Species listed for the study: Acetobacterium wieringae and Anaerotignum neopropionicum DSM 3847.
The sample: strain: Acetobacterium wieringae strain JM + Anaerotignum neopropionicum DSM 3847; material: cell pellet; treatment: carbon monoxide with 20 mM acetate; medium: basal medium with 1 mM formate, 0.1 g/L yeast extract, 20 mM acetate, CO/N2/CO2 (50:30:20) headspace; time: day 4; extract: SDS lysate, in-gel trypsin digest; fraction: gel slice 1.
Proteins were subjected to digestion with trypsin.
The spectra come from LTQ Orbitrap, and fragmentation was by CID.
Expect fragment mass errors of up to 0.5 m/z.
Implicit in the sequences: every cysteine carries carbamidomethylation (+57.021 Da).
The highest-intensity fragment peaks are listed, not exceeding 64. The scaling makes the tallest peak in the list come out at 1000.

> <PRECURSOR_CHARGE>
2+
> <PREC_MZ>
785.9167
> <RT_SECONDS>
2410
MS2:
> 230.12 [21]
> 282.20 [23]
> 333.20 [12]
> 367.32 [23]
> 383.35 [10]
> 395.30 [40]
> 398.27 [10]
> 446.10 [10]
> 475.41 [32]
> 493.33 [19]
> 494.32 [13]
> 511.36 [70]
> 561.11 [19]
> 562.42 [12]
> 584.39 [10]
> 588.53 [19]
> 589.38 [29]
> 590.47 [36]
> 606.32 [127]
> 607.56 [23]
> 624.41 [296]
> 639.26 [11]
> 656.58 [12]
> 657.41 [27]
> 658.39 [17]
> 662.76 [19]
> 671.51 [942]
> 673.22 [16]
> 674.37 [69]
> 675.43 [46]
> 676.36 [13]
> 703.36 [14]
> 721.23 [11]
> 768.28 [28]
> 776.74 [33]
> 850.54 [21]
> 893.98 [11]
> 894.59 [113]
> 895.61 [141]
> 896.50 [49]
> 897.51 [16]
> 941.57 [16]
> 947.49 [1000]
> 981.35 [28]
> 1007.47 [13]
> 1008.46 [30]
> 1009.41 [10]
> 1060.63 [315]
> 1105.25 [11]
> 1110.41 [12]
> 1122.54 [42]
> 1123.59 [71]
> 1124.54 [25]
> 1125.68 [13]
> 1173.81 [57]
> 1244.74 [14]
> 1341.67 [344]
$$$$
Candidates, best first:
  TQPALLPFIDNEGR, secure, 99%
Modifications: none
Molecular formula: C70H111N19O22
Monoisotopic mass: 1569.8151 Da
Error: +2.4 ppm
Matched intensity: 73%
Bonds covered: 6 of 13
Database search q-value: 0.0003
Measured neutral mass: 1569.819 Da
Fragment ions: 230.12 (b2); 475.41 (y4); 511.36 (b5); 590.47 (y5); 606.32 (b6-H2O); 624.41 (b6); 671.51 (y12++); 947.49 (y8); 1060.63 (y9); 1173.81 (y10); 1341.67 (y12)